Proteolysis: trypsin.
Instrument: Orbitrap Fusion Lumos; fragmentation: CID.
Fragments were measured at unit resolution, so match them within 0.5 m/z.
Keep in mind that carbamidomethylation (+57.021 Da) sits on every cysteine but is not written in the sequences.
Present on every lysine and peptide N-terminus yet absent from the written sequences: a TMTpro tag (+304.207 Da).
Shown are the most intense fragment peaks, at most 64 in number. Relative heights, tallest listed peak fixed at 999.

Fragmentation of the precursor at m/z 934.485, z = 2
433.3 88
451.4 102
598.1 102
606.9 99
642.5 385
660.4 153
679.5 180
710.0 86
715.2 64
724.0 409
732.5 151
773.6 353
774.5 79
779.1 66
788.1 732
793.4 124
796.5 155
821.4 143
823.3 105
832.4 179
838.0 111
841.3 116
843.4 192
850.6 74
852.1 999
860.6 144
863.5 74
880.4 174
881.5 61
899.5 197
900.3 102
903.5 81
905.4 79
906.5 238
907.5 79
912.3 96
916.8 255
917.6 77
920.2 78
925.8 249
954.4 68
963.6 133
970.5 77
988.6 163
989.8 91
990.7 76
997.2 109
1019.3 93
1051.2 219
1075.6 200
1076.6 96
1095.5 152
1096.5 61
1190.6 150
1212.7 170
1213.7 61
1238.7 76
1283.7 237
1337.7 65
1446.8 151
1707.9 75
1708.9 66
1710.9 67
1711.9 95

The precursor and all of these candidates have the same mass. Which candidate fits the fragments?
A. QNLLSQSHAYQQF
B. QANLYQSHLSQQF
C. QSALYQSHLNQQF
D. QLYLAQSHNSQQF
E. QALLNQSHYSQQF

Candidate A. b and y ions matched in the spectrum: 17 for A, 5 for B, 5 for C, 5 for D and 5 for E.

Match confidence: high, 99%
What each peak is: 852.1 (b12²⁺); 788.1 (b11²⁺); 724.0 (b10²⁺); 642.5 (b3-H2O); 773.6 (b4); 925.8 (p-H2O²⁺); 1283.7 (b9); 1075.6 (b7); 880.4 (y7); 1212.7 (b8); 988.6 (b6); 660.4 (b3); 1095.5 (y9); 1446.8 (b10); 1190.6 (y10-H2O); 860.6 (b5); 793.4 (y6); 606.9 (b8²⁺); 1076.6 (b7 M+1); 433.3 (b1); 774.5 (b4 M+1); 970.5 (b6-H2O); 863.5 (y7-NH3); 881.5 (y7 M+1); 1096.5 (y9 M+1); 1213.7 (b8 M+1)